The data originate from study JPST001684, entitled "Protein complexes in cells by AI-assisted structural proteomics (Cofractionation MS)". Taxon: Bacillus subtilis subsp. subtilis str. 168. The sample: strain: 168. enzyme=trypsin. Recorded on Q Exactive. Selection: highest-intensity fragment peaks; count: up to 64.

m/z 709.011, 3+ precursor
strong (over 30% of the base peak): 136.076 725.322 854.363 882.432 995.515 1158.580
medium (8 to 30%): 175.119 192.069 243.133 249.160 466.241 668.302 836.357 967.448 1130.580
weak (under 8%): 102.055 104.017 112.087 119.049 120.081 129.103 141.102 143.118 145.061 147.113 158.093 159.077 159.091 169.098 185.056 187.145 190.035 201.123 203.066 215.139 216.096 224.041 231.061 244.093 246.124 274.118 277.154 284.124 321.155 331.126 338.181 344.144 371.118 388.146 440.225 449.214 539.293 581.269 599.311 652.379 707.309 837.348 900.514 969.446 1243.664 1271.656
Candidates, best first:
#1 DDLVRPADLYLEGSDQYR (prob. 99%)
Modifications: none
Calculated mass: 2124.0124 Da
Intensity explained: 92%
Observed mass: 2124.011 Da
Order not shown by the fragments: V4-R5, P6-D8
Peak labels:
| m/z | ion |
|---|---|
| 136.076 | imm(Y) |
| 725.322 | y6 |
| 1158.580 | b10 |
| 854.363 | y7 |
| 995.515 | b9 |
| 882.432 | b8 |
| 967.448 | y8 |
| 466.241 | y3 |
| 1130.580 | a10 |
| 175.119 | y1 |
| 668.302 | y5 |
| 836.357 | y7-H2O |
| 243.133 | internal LE |
| 249.160 | internal LY-CO |
| 215.139 | internal LE-CO |
| 338.181 | y2 |
| 581.269 | y4 |
| 1271.656 | b11 |
| 599.311 | b5 |
| 1243.664 | a11 |
| 277.154 | internal LY |
| 102.055 | imm(E) |
| 344.144 | b3 |
| 231.061 | b2 |
| 284.124 | internal PAD |
| 449.214 | y3-NH3 |
| 203.066 | a2 |
| 158.093 | y1-NH3 |
| 440.225 | internal RPAD |
| 244.093 | internal DQ |
| 321.155 | y2-NH3 |
| 331.126 | internal SDQ |
| 169.098 | internal PA |
| 388.146 | internal GSDQ |
| 707.309 | y6-H2O |
| 141.102 | internal PA-CO |
| 145.061 | internal GS |
| 216.096 | internal DQ-CO |
| 112.087 | imm(R-NH3) |